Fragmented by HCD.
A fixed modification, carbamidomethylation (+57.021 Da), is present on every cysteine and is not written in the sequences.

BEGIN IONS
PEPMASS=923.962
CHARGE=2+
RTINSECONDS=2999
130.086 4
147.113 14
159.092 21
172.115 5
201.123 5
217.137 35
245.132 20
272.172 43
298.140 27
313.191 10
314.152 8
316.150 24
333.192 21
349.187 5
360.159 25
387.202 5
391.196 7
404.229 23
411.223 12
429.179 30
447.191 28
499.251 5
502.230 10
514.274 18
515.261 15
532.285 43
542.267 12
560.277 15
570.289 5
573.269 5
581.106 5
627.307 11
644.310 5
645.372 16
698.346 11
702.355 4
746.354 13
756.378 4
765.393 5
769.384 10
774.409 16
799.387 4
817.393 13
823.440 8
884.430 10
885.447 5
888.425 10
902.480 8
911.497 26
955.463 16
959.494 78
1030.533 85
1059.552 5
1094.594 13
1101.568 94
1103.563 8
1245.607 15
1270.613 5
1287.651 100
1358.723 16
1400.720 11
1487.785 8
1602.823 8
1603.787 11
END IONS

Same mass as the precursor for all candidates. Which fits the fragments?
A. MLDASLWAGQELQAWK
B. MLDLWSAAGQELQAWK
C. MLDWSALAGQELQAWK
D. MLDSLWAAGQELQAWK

Answer: D (MLDSLWAAGQELQAWK). Compare the matched b and y ions: 15 for A, 17 for B, 15 for C and 19 for D.

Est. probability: 99%
Peak assignments: 130.086 [y1-NH3]; 147.113 [y1]; 159.092 [immonium W]; 201.123 [int SL]; 217.137 [a2]; 245.132 [b2]; 298.140 [int LDS-H2O]; 316.150 [int LDS]; 333.192 [y2]; 360.159 [b3]; 387.202 [y3-NH3]; 404.229 [y3]; 429.179 [b4-H2O]; 447.191 [b4]; 499.251 [int QELQ]; 502.230 [int DSLW]; 514.274 [y4-H2O]; 515.261 [y4-NH3]; 532.285 [y4]; 542.267 [b5-H2O]; 560.277 [b5]; 645.372 [y5]; 746.354 [b6]; 774.409 [y6]; 799.387 [b7-H2O]; 817.393 [b7]; 885.447 [y7-NH3]; 888.425 [b8]; 902.480 [y7]; 959.494 [y8]; 1030.533 [y9]; 1101.568 [y10]; 1270.613 [y11-NH3]; 1287.651 [y11]; 1400.720 [y12]